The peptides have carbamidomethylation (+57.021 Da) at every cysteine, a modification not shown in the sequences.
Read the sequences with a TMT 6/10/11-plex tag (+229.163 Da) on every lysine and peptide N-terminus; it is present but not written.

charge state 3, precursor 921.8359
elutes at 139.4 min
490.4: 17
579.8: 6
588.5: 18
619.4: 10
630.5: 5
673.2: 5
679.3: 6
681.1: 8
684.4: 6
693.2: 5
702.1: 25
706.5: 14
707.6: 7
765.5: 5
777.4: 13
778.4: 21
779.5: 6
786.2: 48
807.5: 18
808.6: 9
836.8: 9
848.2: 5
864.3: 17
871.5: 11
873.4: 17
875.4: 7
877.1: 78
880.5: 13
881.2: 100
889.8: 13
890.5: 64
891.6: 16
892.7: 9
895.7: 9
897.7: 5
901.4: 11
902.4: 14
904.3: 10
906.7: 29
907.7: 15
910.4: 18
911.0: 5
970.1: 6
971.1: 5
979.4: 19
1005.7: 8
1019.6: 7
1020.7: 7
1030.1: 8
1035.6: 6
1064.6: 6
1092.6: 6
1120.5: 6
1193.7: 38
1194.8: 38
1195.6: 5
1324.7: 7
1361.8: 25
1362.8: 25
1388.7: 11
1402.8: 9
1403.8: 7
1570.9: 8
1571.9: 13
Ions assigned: 490.4: y2 | 619.4: y3 | 679.3: b5 | 702.1: y11 2+ | 706.5: y4 | 707.6: y4 isotope | 765.5: b14 2+ | 778.4: b6 | 779.5: b6 isotope | 786.2: y13 2+ | 807.5: y5 | 808.6: y5 isotope | 836.8: y14 2+ | 864.3: b16-H2O 2+ | 906.7: y6 | 907.7: y6 isotope | 970.1: b18-H2O 2+ | 979.4: b18 2+ | 1005.7: b8 | 1019.6: y7 | 1020.7: b19-H2O 2+ | 1092.6: b9 | 1193.7: b10 | 1361.8: b12 | 1362.8: b12 isotope | 1402.8: y11 | 1403.8: y11 isotope | 1570.9: y13
Candidate peptides:
1) SFGTGVINSTPAPANTIVTSENK (prob. 99%)
Formula: C115[13C]8H201N29[15N]2O40
Monoisotopic mass: 2762.4856 Da
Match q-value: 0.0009
Protein match: Nuclear pore complex protein Nup153 (NUP153, P49790)
Location: 1023-1045
Precursor neutral mass: 2762.486 Da
Cleavage: one end was not made by the enzyme

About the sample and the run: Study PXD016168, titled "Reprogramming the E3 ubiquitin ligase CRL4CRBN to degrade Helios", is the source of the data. The sample originates from Homo sapiens. Recorded for this sample: run type: fraction series; strain: Jurkat; material: cells; health: T-cell acute lymphoblastic leukemia cell line; time: 4 hours; tmt channels: vehicle (DMSO) x3, ALV1 1 µM, ALV2 1 µM; fraction: 21. Digestion was done with trypsin. The instrument in this experiment was Orbitrap Fusion Lumos; ions were fragmented by CID. Low-resolution MS/MS; allow 0.5 m/z on fragment masses.